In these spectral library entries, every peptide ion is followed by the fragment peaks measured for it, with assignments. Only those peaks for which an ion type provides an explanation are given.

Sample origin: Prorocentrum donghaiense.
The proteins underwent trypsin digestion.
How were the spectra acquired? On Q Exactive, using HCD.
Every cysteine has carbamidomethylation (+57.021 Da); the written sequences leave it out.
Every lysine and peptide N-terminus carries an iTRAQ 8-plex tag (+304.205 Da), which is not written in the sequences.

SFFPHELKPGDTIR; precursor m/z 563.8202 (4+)
110.071 71 imm H
158.092 8 y1-NH3
175.118 71 y1
207.124 25 int. PH-CO
235.119 53 int. PH
267.109 7 int. HE
305.209 23 tag ion
389.249 47 y3
392.242 46 b1
460.746 21 b5++
511.312 29 a2
521.297 25 b2-H2O
525.266 7 b6++
539.308 59 b2
545.828 9 y7++
602.367 21 y8++
658.353 100 y6
666.885 12 y9++
686.376 70 b3
735.419 8 y10++
Reliability: confident

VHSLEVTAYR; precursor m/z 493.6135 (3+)
110.071 100 imm H
136.076 10 imm Y
158.092 6 y1-NH3
173.128 9 int. SL-CO
175.118 18 y1
201.123 7 int. SL
225.098 4 int. HS
271.171 22 b2++
305.208 10 tag ion
305.683 13 b3-H2O++
314.687 20 b3++
321.154 8 y2-NH3
362.227 5 b4-H2O++
376.281 9 a1
392.190 2 y3-NH3
404.278 53 b1
409.220 4 y3
435.749 4 b5++
510.263 13 y4
541.335 4 b2
609.332 11 y5
738.374 15 y6
851.457 7 y7
938.489 10 y8
Reliability: confident